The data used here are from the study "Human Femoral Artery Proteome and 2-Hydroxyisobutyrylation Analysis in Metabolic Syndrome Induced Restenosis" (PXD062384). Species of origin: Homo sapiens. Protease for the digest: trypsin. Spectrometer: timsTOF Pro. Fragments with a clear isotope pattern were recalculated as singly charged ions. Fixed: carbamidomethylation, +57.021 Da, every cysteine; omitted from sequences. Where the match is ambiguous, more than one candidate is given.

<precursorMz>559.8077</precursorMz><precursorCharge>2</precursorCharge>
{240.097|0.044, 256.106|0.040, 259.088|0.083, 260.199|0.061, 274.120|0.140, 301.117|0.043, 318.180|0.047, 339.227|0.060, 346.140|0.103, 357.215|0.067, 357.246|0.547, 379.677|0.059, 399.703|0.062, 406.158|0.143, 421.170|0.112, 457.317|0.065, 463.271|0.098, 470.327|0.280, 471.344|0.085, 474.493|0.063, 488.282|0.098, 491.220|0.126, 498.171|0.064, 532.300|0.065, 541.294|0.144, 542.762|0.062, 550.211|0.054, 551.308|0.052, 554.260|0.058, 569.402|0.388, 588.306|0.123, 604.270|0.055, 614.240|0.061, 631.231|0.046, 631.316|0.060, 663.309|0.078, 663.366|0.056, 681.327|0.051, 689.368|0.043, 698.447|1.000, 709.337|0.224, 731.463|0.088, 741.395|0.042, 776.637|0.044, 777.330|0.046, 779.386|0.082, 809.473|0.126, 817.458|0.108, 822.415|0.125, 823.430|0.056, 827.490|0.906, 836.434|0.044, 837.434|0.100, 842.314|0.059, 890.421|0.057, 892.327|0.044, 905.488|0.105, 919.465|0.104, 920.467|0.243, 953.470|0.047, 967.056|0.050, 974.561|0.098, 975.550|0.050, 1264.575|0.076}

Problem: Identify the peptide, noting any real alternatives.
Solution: GSFEEVLPLK
Match probability: 99%
Also possible: none in contention

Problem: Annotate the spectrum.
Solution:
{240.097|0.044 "?", 256.106|0.040 "?", 259.088|0.083 "?", 260.199|0.061 "y2", 274.120|0.140 "b3-H2O", 301.117|0.043 "?", 318.180|0.047 "?", 339.227|0.060 "?", 346.140|0.103 "?", 357.215|0.067 "?", 357.246|0.547 "y3", 379.677|0.059 "?", 399.703|0.062 "?", 406.158|0.143 "internal-FEE", 421.170|0.112 "b4", 457.317|0.065 "?", 463.271|0.098 "?", 470.327|0.280 "y4", 471.344|0.085 "?", 474.493|0.063 "?", 488.282|0.098 "?", 491.220|0.126 "?", 498.171|0.064 "?", 532.300|0.065 "?", 541.294|0.144 "?", 542.762|0.062 "?", 550.211|0.054 "b5", 551.308|0.052 "?", 554.260|0.058 "?", 569.402|0.388 "y5", 588.306|0.123 "?", 604.270|0.055 "?", 614.240|0.061 "?", 631.231|0.046 "?", 631.316|0.060 "?", 663.309|0.078 "?", 663.366|0.056 "?", 681.327|0.051 "?", 689.368|0.043 "?", 698.447|1.000 "y6", 709.337|0.224 "?", 731.463|0.088 "?", 741.395|0.042 "?", 776.637|0.044 "?", 777.330|0.046 "?", 779.386|0.082 "?", 809.473|0.126 "y7-H2O", 817.458|0.108 "?", 822.415|0.125 "?", 823.430|0.056 "?", 827.490|0.906 "y7", 836.434|0.044 "?", 837.434|0.100 "?", 842.314|0.059 "?", 890.421|0.057 "?", 892.327|0.044 "?", 905.488|0.105 "?", 919.465|0.104 "?", 920.467|0.243 "?", 953.470|0.047 "?", 967.056|0.050 "?", 974.561|0.098 "y8", 975.550|0.050 "?", 1264.575|0.076 "?"}

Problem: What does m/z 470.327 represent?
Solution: That peak, m/z 470.327, is y4: the last 4 residues (LPLK), charge 1+.

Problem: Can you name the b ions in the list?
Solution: b4 and b5.

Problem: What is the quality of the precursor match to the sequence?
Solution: Since the calculated m/z is 559.8082, the error works out to -1.0 ppm.